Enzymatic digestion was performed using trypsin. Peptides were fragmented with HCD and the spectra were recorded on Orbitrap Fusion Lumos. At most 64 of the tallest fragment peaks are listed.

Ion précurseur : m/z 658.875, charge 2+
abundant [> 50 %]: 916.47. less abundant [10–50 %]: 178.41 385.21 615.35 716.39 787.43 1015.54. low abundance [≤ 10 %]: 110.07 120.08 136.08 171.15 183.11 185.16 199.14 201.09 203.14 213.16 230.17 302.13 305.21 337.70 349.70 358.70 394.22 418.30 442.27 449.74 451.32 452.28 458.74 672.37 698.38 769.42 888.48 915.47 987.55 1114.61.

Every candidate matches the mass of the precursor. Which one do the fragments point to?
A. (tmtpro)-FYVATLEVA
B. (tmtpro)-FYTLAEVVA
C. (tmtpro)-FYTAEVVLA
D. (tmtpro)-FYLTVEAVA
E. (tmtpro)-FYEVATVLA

(tmtpro)-FYTAEVVLA (C).

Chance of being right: 0.99
Ions assigned: {"916.47": "b5", "1015.54": "b6", "787.43": "b4", "716.39": "b3", "615.35": "b2", "698.38": "b3-18", "203.14": "y2", "452.28": "b1", "201.09": "int(AE)", "888.48": "a5", "1114.61": "b7", "185.16": "int(VL-28)", "987.55": "a6", "213.16": "int(VL)", "305.21": "tag ion", "769.42": "b4-18", "120.08": "immonium F", "136.08": "immonium Y", "302.13": "int(TAE)", "171.15": "int(VV-28)", "199.14": "int(VV)"}